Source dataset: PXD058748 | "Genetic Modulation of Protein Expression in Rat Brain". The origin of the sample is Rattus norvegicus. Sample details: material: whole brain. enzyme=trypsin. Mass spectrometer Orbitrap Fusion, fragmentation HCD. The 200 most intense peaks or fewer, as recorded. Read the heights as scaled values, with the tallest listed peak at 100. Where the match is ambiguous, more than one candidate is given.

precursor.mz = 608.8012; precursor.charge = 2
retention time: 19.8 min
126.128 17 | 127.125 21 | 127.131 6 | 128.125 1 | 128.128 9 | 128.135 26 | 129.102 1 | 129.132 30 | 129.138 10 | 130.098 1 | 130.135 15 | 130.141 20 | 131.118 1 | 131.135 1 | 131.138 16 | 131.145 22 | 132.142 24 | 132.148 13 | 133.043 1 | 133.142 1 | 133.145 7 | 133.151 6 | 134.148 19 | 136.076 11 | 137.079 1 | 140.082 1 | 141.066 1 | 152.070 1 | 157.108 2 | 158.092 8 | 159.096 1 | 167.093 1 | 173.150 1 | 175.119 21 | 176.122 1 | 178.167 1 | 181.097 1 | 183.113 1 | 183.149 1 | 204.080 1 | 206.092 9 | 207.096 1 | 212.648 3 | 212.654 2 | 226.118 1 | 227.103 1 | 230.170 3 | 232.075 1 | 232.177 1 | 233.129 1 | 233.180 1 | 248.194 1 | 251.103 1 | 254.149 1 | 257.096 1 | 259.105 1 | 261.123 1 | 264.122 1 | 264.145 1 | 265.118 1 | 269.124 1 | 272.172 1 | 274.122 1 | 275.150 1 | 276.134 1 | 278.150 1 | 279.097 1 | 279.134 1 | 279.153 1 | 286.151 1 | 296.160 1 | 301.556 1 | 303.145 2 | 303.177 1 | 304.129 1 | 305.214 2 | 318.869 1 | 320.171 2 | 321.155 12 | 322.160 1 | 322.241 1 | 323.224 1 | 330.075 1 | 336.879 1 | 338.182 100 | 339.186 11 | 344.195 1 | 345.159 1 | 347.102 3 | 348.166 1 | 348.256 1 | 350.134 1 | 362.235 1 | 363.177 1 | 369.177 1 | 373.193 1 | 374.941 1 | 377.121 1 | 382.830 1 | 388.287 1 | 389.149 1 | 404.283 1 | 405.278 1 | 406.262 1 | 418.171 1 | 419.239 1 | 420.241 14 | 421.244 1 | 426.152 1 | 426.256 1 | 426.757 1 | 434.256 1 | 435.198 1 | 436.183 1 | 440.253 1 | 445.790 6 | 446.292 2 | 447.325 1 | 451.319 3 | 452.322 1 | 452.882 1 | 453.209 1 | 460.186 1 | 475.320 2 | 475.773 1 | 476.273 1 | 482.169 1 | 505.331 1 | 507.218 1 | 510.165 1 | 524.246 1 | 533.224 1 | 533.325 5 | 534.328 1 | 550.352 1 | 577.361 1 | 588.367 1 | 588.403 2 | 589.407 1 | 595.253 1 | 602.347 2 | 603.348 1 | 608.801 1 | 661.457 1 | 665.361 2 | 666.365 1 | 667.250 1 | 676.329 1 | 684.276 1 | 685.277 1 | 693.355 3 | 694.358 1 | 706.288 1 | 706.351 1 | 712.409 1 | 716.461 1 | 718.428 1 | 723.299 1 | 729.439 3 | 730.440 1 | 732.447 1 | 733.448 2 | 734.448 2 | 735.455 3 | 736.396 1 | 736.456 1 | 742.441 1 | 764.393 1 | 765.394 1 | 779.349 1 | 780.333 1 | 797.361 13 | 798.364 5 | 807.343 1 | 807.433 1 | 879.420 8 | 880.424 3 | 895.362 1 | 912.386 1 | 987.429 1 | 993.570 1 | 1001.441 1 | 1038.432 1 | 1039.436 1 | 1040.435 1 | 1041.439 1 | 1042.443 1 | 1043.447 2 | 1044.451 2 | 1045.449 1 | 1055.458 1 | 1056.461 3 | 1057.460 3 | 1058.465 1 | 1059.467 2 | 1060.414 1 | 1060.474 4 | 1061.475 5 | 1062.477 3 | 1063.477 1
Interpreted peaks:
m/z 175.12: y(1) +R
m/z 338.18: y(2) +Y
m/z 453.21: y(3) +D
m/z 524.25: y(4) +A
m/z 684.28: y(5) +C[Carbamidomethyl]
m/z 797.36: y(6) +L
m/z 420.24: b(1) +[TMTpro]-D
m/z 533.33: b(2) +L
m/z 693.36: b(3) +C[Carbamidomethyl]
m/z 764.39: b(4) +A
m/z 879.42: b(5) +D
m/z 157.11: y(1)-H2O
m/z 158.09: y(1)-NH3
m/z 320.17: y(2)-H2O
m/z 321.16: y(2)-NH3
m/z 435.20: y(3)-H2O
m/z 436.18: y(3)-NH3
m/z 507.22: y(4)-NH3
m/z 667.25: y(5)-NH3
m/z 779.35: y(6)-H2O
m/z 780.33: y(6)-NH3
m/z 505.33: a(2)
m/z 665.36: a(3)
m/z 736.40: a(4)
m/z 608.80: parent 2+
m/z 204.08: internal-C[Carbamidomethyl]A-CO
m/z 232.08: internal-C[Carbamidomethyl]A
m/z 251.10: internal-DY-CO
m/z 274.12: internal-LC[Carbamidomethyl]
m/z 279.10: internal-DY
m/z 345.16: internal-LC[Carbamidomethyl]A
m/z 347.10: internal-C[Carbamidomethyl]AD
m/z 350.13: internal-ADY
m/z 460.19: internal-LC[Carbamidomethyl]AD
m/z 510.17: internal-C[Carbamidomethyl]ADY
m/z 133.04: Imm-C(cam)
m/z 136.08: Imm-Y
m/z 305.21: tag ion
m/z 126.13: reporter ion
m/z 127.13: reporter ion
m/z 127.13: reporter ion
m/z 128.13: reporter ion
m/z 128.13: reporter ion
m/z 128.14: reporter ion
m/z 129.13: reporter ion
m/z 129.14: reporter ion
m/z 130.14: reporter ion
m/z 130.14: reporter ion
m/z 131.14: reporter ion
m/z 131.14: reporter ion
m/z 131.15: reporter ion
m/z 132.14: reporter ion
m/z 132.15: reporter ion
m/z 133.14: reporter ion
m/z 133.15: reporter ion
m/z 133.15: reporter ion
m/z 134.15: reporter ion
m/z 137.08: Imm-Y iso1
m/z 159.10: y(1)-NH3 iso1
m/z 176.12: y(1) iso1
m/z 322.16: y(2)-NH3 iso1
m/z 339.19: y(2) iso1
m/z 421.24: b(1) iso1
m/z 534.33: b(2) iso1
m/z 666.37: a(3) iso1
m/z 685.28: y(5) iso1
m/z 694.36: b(3) iso1
m/z 765.39: b(4) iso1
m/z 798.36: y(6) iso1
m/z 880.42: b(5) iso1
Suggested sequence: [TMTpro]-DLC[Carbamidomethyl]ADYR
Probability correct: 0.99
Mass error: -0.0 ppm | Intensity explained: 80% | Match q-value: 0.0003 | Observed mass: 1215.588 Da | Order not shown by the fragments: none